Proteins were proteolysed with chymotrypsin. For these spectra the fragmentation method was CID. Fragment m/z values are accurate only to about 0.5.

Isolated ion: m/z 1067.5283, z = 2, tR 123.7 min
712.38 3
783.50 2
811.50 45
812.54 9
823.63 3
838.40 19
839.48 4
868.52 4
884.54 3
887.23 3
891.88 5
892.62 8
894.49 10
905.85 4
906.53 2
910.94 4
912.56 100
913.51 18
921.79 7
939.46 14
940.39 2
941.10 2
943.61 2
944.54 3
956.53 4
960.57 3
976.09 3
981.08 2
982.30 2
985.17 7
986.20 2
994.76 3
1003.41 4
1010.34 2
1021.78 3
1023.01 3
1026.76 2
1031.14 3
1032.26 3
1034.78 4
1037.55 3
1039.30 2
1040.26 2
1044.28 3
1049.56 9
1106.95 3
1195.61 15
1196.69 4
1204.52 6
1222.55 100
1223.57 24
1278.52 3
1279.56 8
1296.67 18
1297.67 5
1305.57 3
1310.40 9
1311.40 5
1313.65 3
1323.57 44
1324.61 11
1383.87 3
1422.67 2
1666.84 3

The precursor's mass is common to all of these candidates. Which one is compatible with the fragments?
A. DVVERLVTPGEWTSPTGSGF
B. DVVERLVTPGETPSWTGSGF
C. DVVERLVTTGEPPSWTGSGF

The peptide is DVVERLVTPGETPSWTGSGF (B).

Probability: 0.99
Peak labels: 1222.55 = y12, 912.56 = b8, 811.50 = b7, 1323.57 = y13, 1223.57 = y12 13C, 838.40 = y8, 1296.67 = b12, 913.51 = b8 13C, 1195.61 = b11, 939.46 = y9, 1324.61 = y13 13C, 894.49 = b8-H2O, 812.54 = b7 13C, 1049.56 = b10-NH3, 1279.56 = b12-NH3, 1204.52 = y12-H2O, 1297.67 = b12 13C, 1196.69 = b11 13C, 910.94 = y17^2+, 839.48 = y8 13C, 1666.84 = b15, 960.57 = y18^2+, 1305.57 = y13-H2O, 712.38 = b6, 884.54 = a8, 783.50 = a7, 1422.67 = y14, 940.39 = y9 13C